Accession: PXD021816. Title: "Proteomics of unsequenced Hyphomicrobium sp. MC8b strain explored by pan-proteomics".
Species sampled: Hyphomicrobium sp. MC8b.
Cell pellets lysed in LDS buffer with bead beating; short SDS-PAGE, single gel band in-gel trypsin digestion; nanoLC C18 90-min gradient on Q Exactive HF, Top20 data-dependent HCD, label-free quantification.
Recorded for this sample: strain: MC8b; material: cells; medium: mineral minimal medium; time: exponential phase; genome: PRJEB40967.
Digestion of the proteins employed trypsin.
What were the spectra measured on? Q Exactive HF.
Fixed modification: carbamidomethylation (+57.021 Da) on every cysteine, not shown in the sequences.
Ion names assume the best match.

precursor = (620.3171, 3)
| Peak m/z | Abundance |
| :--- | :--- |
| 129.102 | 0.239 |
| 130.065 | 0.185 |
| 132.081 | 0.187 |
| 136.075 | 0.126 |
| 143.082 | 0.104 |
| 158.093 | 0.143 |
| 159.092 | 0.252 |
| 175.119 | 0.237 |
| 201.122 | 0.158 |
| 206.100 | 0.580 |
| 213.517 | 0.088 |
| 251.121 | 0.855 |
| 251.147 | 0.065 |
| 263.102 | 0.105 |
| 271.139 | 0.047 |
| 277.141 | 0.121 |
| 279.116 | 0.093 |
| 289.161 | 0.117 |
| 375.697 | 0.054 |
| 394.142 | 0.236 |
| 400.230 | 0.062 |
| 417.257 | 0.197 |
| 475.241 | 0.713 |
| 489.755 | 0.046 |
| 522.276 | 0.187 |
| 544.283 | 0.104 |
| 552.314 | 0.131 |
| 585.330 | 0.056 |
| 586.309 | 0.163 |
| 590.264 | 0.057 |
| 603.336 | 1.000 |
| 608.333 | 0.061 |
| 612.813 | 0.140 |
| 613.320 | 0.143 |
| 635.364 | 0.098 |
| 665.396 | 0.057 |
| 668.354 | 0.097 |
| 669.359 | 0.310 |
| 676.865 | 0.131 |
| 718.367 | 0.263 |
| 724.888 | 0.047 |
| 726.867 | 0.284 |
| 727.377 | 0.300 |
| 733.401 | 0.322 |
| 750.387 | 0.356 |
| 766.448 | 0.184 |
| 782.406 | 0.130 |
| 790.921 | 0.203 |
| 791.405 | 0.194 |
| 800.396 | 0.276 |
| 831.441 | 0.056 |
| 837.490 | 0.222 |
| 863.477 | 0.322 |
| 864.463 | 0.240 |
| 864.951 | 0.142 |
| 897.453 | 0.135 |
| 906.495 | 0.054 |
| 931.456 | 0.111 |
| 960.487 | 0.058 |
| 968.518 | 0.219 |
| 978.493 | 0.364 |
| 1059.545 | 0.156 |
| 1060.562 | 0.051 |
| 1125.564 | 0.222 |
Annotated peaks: 417.26 y4; 603.34 y5 +W; 718.37 y6 +D; 831.44 y7 +I; 960.49 y8 +E; 1059.55 y9 +V; 608.33 y10^2 +R; 676.87 y11^2 +H; 733.40 y12^2 +I; 790.92 y13^2 +D; 864.46 y14^2 +F; 279.12 b2 +MF; 394.14 b3 +D; 800.40 b6 +IHR; 129.10 y1-H2O; 400.23 y4-NH3; 586.31 y5-NH3; 668.35 y11-NH3^2; 724.89 y12-NH3^2; 782.41 y13-NH3^2; 251.12 a2; 522.28 internal DIHR; 159.09 imm. W
First choice: MFDIHRVEIDWGGRK (almost certain, 99%)
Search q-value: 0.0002
Observed mass: 1857.929 Da
Residues whose order the peaks leave open: G12-K15